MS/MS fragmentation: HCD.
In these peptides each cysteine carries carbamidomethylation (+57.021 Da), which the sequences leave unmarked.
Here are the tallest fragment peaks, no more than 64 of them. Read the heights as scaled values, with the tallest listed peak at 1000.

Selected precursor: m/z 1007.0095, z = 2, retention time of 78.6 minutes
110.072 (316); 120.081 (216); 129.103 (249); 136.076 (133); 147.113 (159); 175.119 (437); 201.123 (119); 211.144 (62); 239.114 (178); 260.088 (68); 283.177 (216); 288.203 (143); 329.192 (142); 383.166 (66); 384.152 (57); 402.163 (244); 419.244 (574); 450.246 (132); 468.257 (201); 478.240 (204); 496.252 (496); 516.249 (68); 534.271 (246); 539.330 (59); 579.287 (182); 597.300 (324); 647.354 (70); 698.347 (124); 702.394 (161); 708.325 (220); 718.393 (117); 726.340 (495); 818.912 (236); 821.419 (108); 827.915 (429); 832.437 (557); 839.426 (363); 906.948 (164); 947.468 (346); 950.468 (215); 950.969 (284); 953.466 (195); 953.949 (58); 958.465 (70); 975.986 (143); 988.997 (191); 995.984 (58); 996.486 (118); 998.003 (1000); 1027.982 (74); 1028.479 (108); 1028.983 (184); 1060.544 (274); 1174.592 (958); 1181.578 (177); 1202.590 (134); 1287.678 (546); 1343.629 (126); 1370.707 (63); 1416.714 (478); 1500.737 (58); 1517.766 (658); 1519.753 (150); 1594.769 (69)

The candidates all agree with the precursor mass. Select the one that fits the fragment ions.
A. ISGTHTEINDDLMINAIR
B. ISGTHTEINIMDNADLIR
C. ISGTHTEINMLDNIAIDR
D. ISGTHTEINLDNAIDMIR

ISGTHTEINLDNAIDMIR (D). Matches among the b and y ions: 16 for A, 17 for B, 15 for C and 24 for D.

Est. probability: 99%
Matched peaks: 998.003 is precursor-18^2; 1174.592 is y10; 1517.766 is y13; 419.244 is y3; 832.437 is y7; 1287.678 is y11; 496.252 is b5; 726.340 is b7; 1416.714 is y12; 175.119 is y1; 827.915 is y14^2; 839.426 is b8; 947.468 is y8; 597.300 is b6; 110.072 is imm. H; 950.969 is y17^2 13C; 1060.544 is y9; 534.271 is y4; 818.912 is y14-18^2; 708.325 is b7-18; 950.468 is y17^2; 478.240 is b5-18; 468.257 is a5; 953.466 is b9; 579.287 is b6-18; 239.114 is int(TH); 1181.578 is b11; 906.948 is y16^2; 288.203 is y2; 698.347 is a7; 201.123 is b2; 718.393 is y6; 821.419 is b8-18; 647.354 is y5; 1594.769 is b15; 383.166 is int(SGTH); 1500.737 is y13-17